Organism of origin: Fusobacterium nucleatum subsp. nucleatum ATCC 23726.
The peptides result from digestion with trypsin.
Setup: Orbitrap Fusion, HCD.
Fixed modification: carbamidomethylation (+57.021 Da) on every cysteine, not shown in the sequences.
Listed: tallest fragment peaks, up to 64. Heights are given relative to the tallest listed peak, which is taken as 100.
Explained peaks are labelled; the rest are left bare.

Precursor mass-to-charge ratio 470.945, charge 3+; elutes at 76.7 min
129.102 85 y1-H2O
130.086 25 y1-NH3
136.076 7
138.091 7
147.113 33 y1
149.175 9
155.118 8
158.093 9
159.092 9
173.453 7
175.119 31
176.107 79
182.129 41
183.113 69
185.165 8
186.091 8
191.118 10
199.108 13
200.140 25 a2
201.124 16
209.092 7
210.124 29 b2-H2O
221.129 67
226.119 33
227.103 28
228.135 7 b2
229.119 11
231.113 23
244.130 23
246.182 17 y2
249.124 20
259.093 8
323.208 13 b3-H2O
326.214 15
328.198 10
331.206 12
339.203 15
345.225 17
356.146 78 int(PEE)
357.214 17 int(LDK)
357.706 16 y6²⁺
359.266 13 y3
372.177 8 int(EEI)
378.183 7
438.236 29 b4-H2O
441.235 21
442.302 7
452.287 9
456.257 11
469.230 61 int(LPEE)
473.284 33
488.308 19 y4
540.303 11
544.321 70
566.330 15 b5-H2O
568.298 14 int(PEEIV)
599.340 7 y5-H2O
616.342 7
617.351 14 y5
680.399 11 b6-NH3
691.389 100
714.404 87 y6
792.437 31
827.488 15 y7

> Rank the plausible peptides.
QVLDKLPEEIVK, confident
Probably mixed in: FTFAQGLR (2+, m/z 470.26): 175.12 [y1]; 249.12 [b2]; 345.23 [y3]; 473.28 [y4]; 544.32 [y5]; 691.39 [y6]; 792.44 [y7]